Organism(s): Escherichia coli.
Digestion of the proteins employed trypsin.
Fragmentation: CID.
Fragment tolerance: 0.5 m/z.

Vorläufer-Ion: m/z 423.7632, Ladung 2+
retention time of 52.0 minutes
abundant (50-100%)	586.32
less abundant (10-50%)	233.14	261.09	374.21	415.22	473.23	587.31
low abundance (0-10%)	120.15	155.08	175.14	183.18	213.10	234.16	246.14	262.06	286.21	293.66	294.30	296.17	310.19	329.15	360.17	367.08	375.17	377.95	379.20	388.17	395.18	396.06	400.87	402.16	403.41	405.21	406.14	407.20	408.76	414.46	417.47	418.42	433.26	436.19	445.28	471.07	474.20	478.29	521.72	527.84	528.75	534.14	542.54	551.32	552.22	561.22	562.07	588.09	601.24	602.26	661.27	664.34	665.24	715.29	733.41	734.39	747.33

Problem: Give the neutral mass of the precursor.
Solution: The value is 845.512 Da, the product of (m/z − 1.00728) and 2.

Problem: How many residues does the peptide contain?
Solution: 7 residues long.

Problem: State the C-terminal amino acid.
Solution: Arginine (R).

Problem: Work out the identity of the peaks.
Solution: a2 at 233.14, y2 at 246.14, b2 at 261.09, y5++ at 293.66, y3 or b3 at 374.21, precursor-H2O++ at 414.46, y4 at 473.23, y4 iso1 at 474.20, y5 at 586.32, y5 iso1 at 587.31, y6 at 733.41, y6 iso1 at 734.39

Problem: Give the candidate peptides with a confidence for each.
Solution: LFIVQAR (almost certain, 98%)

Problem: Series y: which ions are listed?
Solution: y2, y4, y5 and y6.

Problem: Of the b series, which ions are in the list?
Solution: b2.